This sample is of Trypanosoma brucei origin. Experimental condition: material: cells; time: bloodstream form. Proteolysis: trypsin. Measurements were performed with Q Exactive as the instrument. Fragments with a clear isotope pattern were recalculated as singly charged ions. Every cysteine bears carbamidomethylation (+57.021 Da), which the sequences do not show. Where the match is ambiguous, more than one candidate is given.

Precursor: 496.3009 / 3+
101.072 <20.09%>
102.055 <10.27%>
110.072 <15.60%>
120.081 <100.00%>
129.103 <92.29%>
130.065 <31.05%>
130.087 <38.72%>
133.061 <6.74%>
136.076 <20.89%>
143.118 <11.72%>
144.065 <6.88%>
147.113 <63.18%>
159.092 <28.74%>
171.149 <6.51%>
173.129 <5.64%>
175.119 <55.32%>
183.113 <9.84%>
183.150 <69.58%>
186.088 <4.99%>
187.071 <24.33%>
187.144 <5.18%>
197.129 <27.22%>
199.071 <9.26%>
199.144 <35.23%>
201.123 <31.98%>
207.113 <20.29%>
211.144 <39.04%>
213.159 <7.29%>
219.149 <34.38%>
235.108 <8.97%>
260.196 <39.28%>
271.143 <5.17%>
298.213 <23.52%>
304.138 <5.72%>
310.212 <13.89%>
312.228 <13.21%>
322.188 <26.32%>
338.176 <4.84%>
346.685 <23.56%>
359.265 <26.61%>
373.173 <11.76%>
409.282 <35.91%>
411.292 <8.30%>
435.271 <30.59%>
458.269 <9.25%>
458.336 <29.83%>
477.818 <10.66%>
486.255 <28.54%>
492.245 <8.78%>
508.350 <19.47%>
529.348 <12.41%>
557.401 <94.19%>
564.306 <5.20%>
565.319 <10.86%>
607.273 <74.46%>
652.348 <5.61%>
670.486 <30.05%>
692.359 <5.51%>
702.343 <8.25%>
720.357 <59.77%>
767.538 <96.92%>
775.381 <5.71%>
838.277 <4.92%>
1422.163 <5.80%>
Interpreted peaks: 147.113 [y1 +K]; 260.196 [y2 +L]; 359.265 [y3 +V]; 458.336 [y4 +V]; 557.401 [y5 +V]; 670.486 [y6 +I]; 767.538 [y7 +P]; 235.108 [b2 +SF]; 492.245 [b4 +KE]; 607.273 [b5 +D]; 304.138 [b5(2+)]; 720.357 [b6 +I]; 129.103 [y1-H2O]; 130.087 [y1-NH3]; 702.343 [b6-H2O]; 207.113 [a2]; 692.359 [a6]; 171.149 [VV-CO internal]; 183.150 [IP-CO internal]; 199.144 [VV internal]; 211.144 [IP internal]; 213.159 [IV internal]; 298.213 [VVV internal]; 310.212 [PIV internal]; 312.228 [IVV internal]; 373.173 [KED internal]; 409.282 [PIVV internal]; 486.255 [KEDI internal]; 508.350 [PIVVV internal]; 102.055 [imm E]; 120.081 [imm F]
Proposed peptides:
1. SFKEDIPIVVVLK - almost certain
Chemical formula: C71H119N15O19 | Calculated mass: 1485.8807 Da | Intensity explained: 68% | Bonds covered: 10 of 12 | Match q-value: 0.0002 | Residues the ladder does not order: S1-F2, K3-E4